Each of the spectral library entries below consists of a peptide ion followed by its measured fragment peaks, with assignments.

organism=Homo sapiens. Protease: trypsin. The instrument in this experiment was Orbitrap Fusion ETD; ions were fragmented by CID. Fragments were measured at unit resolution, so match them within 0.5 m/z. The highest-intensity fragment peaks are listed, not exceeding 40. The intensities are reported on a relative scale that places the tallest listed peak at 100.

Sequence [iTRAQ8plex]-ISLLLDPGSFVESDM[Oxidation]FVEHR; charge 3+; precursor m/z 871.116
(1264.6 7) "y10"
(1182.7 10) "b9-H2O"
(1166.5 11) "y9 iso1"
(1165.5 20) "y9"
(1155.1 9)
(1154.6 12)
(1154.1 12)
(1098.5 10)
(1098.0 12)
(1097.5 13) "y19²⁺"
(1037.5 7) "y8 iso1"
(1036.5 15) "y8"
(1025.1 7)
(961.6 7)
(960.6 37) "b6 iso1"
(959.7 100) "b6"
(958.6 8)
(859.2 7)
(853.4 18)
(852.4 16)
(850.5 24)
(850.1 28)
(849.8 40)
(845.6 10) "b5 iso1"
(844.6 23) "b5"
(841.5 8)
(834.4 8) "y6"
(827.9 30)
(827.4 55)
(826.9 76) "y14²⁺"
(818.4 7)
(817.9 10) "y14-H2O²⁺"
(797.0 7)
(795.4 11)
(795.0 13)
(731.6 11) "b4"
(618.5 8) "b3"
(441.3 12) "y3"
(418.4 13) "b1"
(312.2 7) "y2"
Probability correct: 99%

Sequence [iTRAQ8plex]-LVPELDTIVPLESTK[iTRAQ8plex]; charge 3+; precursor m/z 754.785
(1285.7 43) "b9 iso1"
(1284.8 70) "b9"
(1186.6 13) "b8 iso1"
(1185.7 18) "b8"
(979.6 47) "y6 iso1"
(978.6 100) "y6"
(813.0 14)
(768.4 15) "y4"
(746.9 17)
(746.4 14)
(745.9 22)
(745.4 16)
(743.5 28) "b4"
(743.1 35)
(742.7 37)
(737.9 16)
(737.4 85)
(736.4 72)
(644.0 13)
(643.4 44)
(642.9 87) "b9²⁺"
(639.4 26) "y3"
(598.3 15)
(597.3 83)
(594.4 13)
(593.9 27)
(593.3 36) "b8²⁺"
(584.9 33)
(584.3 46) "b8-H2O²⁺"
(572.2 13)
(565.3 14)
(552.4 22) "y2"
(539.4 18) "y7²⁺"
(490.3 42)
(489.8 82) "y6²⁺"
(451.3 31) "y1"
(427.3 14)
(398.1 13)
(397.2 25)
(385.3 46)
Probability correct: 99%

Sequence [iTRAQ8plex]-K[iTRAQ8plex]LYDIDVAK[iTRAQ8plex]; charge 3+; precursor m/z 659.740
(918.1 9)
(917.6 10)
(917.1 17)
(880.0 20)
(879.5 11)
(849.5 29) "y5"
(838.1 17)
(837.5 20)
(837.0 46)
(764.0 11) "b8²⁺"
(736.5 11) "y4"
(728.4 19) "b7²⁺"
(679.9 13)
(679.4 25)
(679.0 44) "b6²⁺"
(651.8 12)
(651.3 46)
(650.9 32)
(650.4 34)
(649.9 31)
(642.4 92)
(641.4 51)
(637.8 10)
(622.4 12)
(621.9 13)
(621.4 32) "y3 or b5²⁺"
(565.8 11)
(565.3 29) "b4²⁺"
(564.8 80)
(564.3 12) "y7²⁺"
(557.4 11)
(556.3 22)
(555.4 14)
(545.4 14)
(522.4 19) "y2"
(507.4 12) "b3²⁺"
(451.3 12) "y1"
(442.4 100)
(425.8 11)
(369.3 10)
Probability correct: 99%